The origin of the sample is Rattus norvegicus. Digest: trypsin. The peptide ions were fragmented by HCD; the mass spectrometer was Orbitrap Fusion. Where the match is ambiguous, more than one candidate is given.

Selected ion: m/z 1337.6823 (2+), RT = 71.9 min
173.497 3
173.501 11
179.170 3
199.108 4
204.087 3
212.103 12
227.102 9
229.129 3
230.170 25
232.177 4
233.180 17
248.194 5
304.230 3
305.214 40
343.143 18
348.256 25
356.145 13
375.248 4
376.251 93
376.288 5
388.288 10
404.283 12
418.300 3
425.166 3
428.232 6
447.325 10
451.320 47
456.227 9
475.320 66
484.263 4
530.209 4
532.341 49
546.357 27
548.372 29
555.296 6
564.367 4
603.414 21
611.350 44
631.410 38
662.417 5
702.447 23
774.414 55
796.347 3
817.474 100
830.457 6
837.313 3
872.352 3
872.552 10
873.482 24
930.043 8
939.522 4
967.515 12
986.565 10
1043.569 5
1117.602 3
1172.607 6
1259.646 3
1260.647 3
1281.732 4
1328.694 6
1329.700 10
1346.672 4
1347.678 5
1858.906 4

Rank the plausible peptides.
(tmtpro)-AVGVADPEESSPNMIVYC(cam)K(tmtpro) (almost certain, 99%)

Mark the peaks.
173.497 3 none
173.501 11 none
179.170 3 none
199.108 4 internal PE-CO
204.087 3 none
212.103 12 internal PN
227.102 9 internal PE
229.129 3 none
230.170 25 none
232.177 4 none
233.180 17 none
248.194 5 none
304.230 3 none
305.214 40 intact tag
343.143 18 internal PNM
348.256 25 a(1)
356.145 13 internal PEE
375.248 4 none
376.251 93 b(1)
376.288 5 none
388.288 10 none
404.283 12 none
418.300 3 none
425.166 3 none
428.232 6 none
447.325 10 a(2)
451.320 47 y(1)
456.227 9 internal PNMI
475.320 66 b(2)
484.263 4 none
530.209 4 internal PEESS
532.341 49 b(3)
546.357 27 none
548.372 29 none
555.296 6 internal PNMIV
564.367 4 none
603.414 21 a(4)
611.350 44 y(2)
631.410 38 b(4)
662.417 5 none
702.447 23 b(5)
774.414 55 y(3)
796.347 3 none
817.474 100 b(6)
830.457 6 none
837.313 3 none
872.352 3 none
872.552 10 none
873.482 24 y(4)
930.043 8 none
939.522 4 none
967.515 12 none
986.565 10 y(5)
1043.569 5 b(8)
1117.602 3 y(6)
1172.607 6 b(9)
1259.646 3 b(10)
1260.647 3 b(10) isotope
1281.732 4 none
1328.694 6 y(8)
1329.700 10 none
1346.672 4 b(11)
1347.678 5 b(11) isotope
1858.906 4 none

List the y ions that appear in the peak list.
y1, y2, y3, y4, y5, y6 and y8.

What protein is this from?
RCG20714, isoform CRA_a (rCG_20714, A6JDP4), residues 10 to 28 (not unique: other genes encoding it, 1).

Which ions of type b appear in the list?
b1, b2, b3, b4, b5, b6, b8, b9, b10 and b11.